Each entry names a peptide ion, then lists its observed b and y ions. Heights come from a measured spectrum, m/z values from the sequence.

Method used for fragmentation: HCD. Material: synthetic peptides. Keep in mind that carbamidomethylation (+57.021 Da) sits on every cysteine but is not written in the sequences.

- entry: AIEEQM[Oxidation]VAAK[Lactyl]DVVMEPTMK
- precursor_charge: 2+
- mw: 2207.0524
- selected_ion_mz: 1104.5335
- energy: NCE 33
Product m/z  RelativeIntensity  annotation
147.113  12  y1
185.128  26  b2
278.153  21  y2
379.201  17  y3
476.254  100  y4
605.296  19  y5
736.337  18  y6

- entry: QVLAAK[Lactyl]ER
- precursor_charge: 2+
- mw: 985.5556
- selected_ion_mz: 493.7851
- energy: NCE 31
Product m/z  RelativeIntensity  annotation
175.119  15  y1
228.134  21  b2
288.161  5  y4(2+)
304.162  7  y2
323.680  4  y5(2+)
341.218  6  b3
380.222  6  y6(2+)
412.255  1  b4
429.756  1  y7(2+)
483.293  1  b5
504.278  24  y3
575.315  58  y4
646.352  78  y5
759.436  100  y6
812.451  1  b7
858.504  7  y7

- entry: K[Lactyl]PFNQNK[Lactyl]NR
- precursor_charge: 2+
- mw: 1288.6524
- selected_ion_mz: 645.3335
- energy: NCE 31
Product m/z  RelativeIntensity  annotation
175.119  14  y1
289.162  17  y2
298.176  29  b2
366.193  2  y5(2+)
423.215  2  y6(2+)
445.245  42  b3
489.278  11  y3
496.749  6  y7(2+)
501.256  1  b7(2+)
545.275  100  y8(2+)
559.287  7  b4
603.321  32  y4
687.346  4  b5
731.379  25  y5
801.389  8  b6
845.422  59  y6
992.491  71  y7
1001.505  2  b7
1089.544  83  y8
1115.548  2  b8

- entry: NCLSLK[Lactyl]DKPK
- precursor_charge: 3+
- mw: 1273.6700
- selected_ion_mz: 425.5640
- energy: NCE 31
Product m/z  RelativeIntensity  annotation
147.113  28  y1
244.166  54  y2
275.081  2  b2
344.205  28  y5(2+)
372.261  19  y3
388.165  2  b3
400.747  16  y6(2+)
444.263  100  y7(2+)
487.287  14  y4
500.806  26  y8(2+)
516.263  3  b8(2+)
564.790  6  b9(2+)
687.404  35  y5
800.488  16  y6
887.520  15  y7

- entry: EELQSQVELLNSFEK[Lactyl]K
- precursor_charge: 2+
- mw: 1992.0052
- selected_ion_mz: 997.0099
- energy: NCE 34
Product m/z  RelativeIntensity  annotation
147.113  18  y1
259.092  100  b2
347.229  82  y2
372.177  20  b3
476.271  29  y3
500.235  11  b4
587.267  10  b5
623.340  33  y4
710.372  48  y5
814.394  4  b7
824.415  76  y6
937.499  58  y7
1050.583  44  y8
1179.626  79  y9
1278.694  50  y10
1406.753  15  y11
1493.785  49  y12
1621.843  5  y13

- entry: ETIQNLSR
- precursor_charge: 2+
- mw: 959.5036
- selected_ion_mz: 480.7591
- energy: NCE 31
Product m/z  RelativeIntensity  annotation
175.119  27  y1
231.098  13  b2
262.151  49  y2
309.172  7  y5(2+)
344.182  7  b3
365.714  4  y6(2+)
375.235  17  y3
489.278  70  y4
617.337  100  y5
699.367  1  b6
730.421  27  y6
831.468  8  y7

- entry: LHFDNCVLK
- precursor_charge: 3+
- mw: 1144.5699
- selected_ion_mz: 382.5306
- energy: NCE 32
Product m/z  RelativeIntensity  annotation
147.113  100  y1
180.136  2  y3(2+)
251.150  28  b2
257.126  4  b4(2+)
260.152  2  y4(2+)
260.197  67  y2
314.148  17  b5(2+)
359.265  22  y3
394.163  5  b6(2+)
398.219  9  b3
500.239  1  b8(2+)
513.246  13  b4
516.750  1  y8(2+)
519.296  11  y4
627.289  19  b5
748.366  1  y6
787.319  10  b6
886.388  1  b7

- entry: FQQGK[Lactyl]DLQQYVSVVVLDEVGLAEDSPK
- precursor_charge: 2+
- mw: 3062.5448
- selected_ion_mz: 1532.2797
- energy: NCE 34
Product m/z  RelativeIntensity  annotation
244.166  60  y2
276.134  42  b2
575.267  37  y5
646.304  100  y6
776.357  43  b6
816.410  99  y8
1044.521  43  y10
1159.548  64  y11
1470.769  42  y14

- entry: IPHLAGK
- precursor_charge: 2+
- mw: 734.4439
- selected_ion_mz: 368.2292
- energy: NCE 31
Product m/z  RelativeIntensity  annotation
147.113  23  y1
204.134  7  y2
211.144  8  b2
231.147  1  b4(2+)
263.161  50  y5(2+)
275.171  9  y3
295.176  2  b6(2+)
311.687  100  y6(2+)
348.203  9  b3
388.255  18  y4
461.287  1  b4
525.314  25  y5
532.324  1  b5
589.346  1  b6
622.367  43  y6

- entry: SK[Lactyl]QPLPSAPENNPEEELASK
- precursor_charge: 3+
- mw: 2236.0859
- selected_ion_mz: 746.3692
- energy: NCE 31
Product m/z  RelativeIntensity  annotation
147.113  56  y1
234.145  36  y2
288.155  91  b2
305.182  40  y3
362.205  2  b6(2+)
403.201  11  y7(2+)
416.214  76  b3
418.266  16  y4
451.727  20  y8(2+)
513.267  20  b4
547.309  6  y5
565.770  3  y10(2+)
611.309  2  b11(2+)
626.351  23  b5
676.351  10  y6
678.818  100  y12(2+)
714.336  9  y13(2+)
723.404  2  b6
781.378  13  b14(2+)
805.394  9  y7
806.378  46  y15(2+)
881.473  30  b8
902.447  38  y8
978.525  11  b9
1016.490  1  y9
1130.532  44  y10
1259.575  6  y11
1356.628  29  y12
1514.697  2  y14

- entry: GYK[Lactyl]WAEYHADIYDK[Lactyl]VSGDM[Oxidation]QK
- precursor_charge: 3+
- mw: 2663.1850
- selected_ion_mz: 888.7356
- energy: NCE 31
Product m/z  RelativeIntensity  annotation
147.113  17  y1
211.108  4  b3(2+)
221.092  19  b2
269.121  1  y4(2+)
275.171  10  y2
404.187  6  b6(2+)
421.208  69  b3
422.207  44  y3
490.740  3  y8(2+)
537.234  14  y4
594.255  29  y5
607.287  6  b4
678.325  12  b5
681.287  100  y6
686.327  1  y11(2+)
780.356  29  y7
807.367  5  b6
847.888  6  y14(2+)
929.420  11  y15(2+)
980.472  10  y8
992.460  3  b15(2+)
993.941  6  y16(2+)
1029.460  12  y17(2+)
1095.499  8  y9
1107.489  7  b8
1122.499  20  y18(2+)
1178.526  1  b9
1222.557  13  y19(2+)
1258.562  14  y10
1259.547  3  b20(2+)
1293.553  5  b10
1371.646  8  y11
1406.638  18  b11
1486.673  1  y12
1557.710  9  y13
1569.701  1  b12
1684.728  4  b13
1694.769  1  y14
1983.912  1  b15

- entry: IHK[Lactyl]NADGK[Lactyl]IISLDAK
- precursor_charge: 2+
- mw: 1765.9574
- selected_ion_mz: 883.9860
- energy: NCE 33
Product m/z  RelativeIntensity  annotation
147.113  20  y1
218.150  40  y2
251.150  100  b2
333.177  24  y3
446.261  17  y4
451.266  55  b3
504.759  12  b8(2+)
533.293  48  y5
561.301  3  b9(2+)
565.309  9  b4
636.346  6  b5
646.377  28  y6
661.359  2  b11(2+)
751.373  11  b6
758.914  2  y13(2+)
759.461  15  y7
808.395  5  b7
827.444  52  y14(2+)
959.577  2  y8
1008.511  40  b8
1016.599  29  y9
1121.595  36  b9
1131.626  20  y10
1202.663  15  y11
1234.679  11  b10
1316.706  45  y12
1321.711  3  b11
1516.822  57  y13
1549.822  8  b13